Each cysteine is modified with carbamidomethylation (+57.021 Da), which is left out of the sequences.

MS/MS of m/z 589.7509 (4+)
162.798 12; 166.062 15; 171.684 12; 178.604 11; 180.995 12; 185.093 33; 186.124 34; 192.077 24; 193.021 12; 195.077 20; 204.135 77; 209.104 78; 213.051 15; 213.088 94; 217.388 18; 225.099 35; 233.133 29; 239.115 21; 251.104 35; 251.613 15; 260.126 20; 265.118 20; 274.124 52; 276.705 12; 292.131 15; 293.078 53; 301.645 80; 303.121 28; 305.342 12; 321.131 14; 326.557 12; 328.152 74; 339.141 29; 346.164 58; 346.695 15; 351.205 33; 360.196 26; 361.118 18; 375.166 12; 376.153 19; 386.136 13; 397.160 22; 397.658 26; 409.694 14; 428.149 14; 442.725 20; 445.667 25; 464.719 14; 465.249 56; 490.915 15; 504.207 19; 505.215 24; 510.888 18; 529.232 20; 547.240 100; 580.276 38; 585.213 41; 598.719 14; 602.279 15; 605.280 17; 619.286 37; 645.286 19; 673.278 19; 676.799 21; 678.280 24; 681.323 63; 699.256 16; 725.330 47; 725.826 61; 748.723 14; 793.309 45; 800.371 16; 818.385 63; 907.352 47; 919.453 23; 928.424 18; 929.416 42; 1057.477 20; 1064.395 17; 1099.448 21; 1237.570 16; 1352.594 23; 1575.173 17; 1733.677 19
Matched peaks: 204.135 (y2), 351.205 (y3), 465.249 (y4), 580.276 (y5), 681.323 (y6), 818.385 (y7), 409.694 (y7^2), 1237.570 (y10), 619.286 (y10^2), 1352.594 (y11), 676.799 (y11^2), 725.330 (y12^2), 209.104 (b2), 346.164 (b3), 547.240 (b5), 274.124 (b5^2), 678.280 (b6), 793.309 (b7), 397.160 (b7^2), 907.352 (b8), 303.121 (b8^3), 186.124 (y2-H2O), 800.371 (y7-H2O), 928.424 (y8-H2O), 929.416 (y8-NH3), 464.719 (y8-H2O^2), 1057.477 (y9-NH3), 328.152 (b3-H2O), 529.232 (b5-H2O), 265.118 (b5-H2O^2), 445.667 (b8-NH3^2), 185.093 (int. PD-CO), 213.088 (int. PD), 225.099 (int. HS), 239.115 (int. HT), 292.131 (int. YQ), 321.131 (int. HSN-H2O), 339.141 (int. HSN), 361.118 (int. NMD), 376.153 (int. PDY), 504.207 (int. PDYQ), 725.826 (y12^2 M+1)
Top candidate: AHHSNMDNPDYQQHTDNFGK - firm, 99%
Mods: none
Monoisotopic mass: 2354.9723 Da
Precursor mass error: +0.9 ppm
Intensity explained: 65%
Stretches of unproven order: A1-H2, S4-N5, Y11-Q13, G19-K20

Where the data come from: Taxonomy: Dicentrarchus labrax. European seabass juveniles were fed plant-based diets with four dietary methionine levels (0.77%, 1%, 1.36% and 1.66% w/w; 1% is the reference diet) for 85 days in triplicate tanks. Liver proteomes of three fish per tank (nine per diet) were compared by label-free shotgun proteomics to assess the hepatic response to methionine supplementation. Sample details: material: liver; time: 85 days of feeding. Proteolytic enzyme: trypsin. Instrument used: Q Exactive.